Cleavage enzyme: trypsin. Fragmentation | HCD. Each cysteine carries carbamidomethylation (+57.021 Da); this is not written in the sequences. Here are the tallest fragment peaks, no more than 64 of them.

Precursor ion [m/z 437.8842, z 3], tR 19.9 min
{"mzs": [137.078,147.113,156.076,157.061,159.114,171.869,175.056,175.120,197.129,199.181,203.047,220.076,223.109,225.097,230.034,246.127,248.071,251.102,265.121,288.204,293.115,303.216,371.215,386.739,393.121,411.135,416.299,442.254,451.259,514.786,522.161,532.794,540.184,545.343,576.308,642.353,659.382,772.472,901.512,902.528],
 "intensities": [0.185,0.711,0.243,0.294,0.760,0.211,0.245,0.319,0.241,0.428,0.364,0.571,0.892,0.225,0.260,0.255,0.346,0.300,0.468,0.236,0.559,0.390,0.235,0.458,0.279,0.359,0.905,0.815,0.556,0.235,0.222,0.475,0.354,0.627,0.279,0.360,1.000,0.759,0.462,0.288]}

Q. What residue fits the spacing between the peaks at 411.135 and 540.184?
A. The separation is 129.049, consistent with glutamate (E) at residue mass 129.043.

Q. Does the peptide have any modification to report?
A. No modification to report.

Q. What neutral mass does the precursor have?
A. By the relation M = (m/z − 1.00728) × 3, M is 1310.631 Da.

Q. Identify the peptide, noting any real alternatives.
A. CSYELNEIRK, high

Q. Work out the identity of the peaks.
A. [(147.113, "y1"), (220.076, "a2"), (223.109, "int SY-CO"), (248.071, "b2"), (251.102, "int SY"), (265.121, "int YE-CO"), (293.115, "int YE"), (303.216, "y2"), (386.739, "y6^2"), (393.121, "b3-H2O"), (411.135, "b3"), (416.299, "y3"), (442.254, "y7-H2O^2"), (451.259, "y7^2"), (522.161, "b4-H2O"), (532.794, "y8^2"), (540.184, "b4"), (545.343, "y4"), (576.308, "y9^2"), (642.353, "y5-NH3"), (659.382, "y5"), (772.472, "y6"), (901.512, "y7")]

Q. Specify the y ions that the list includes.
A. y1, y2, y3, y4, y5, y6, y7, y8 and y9.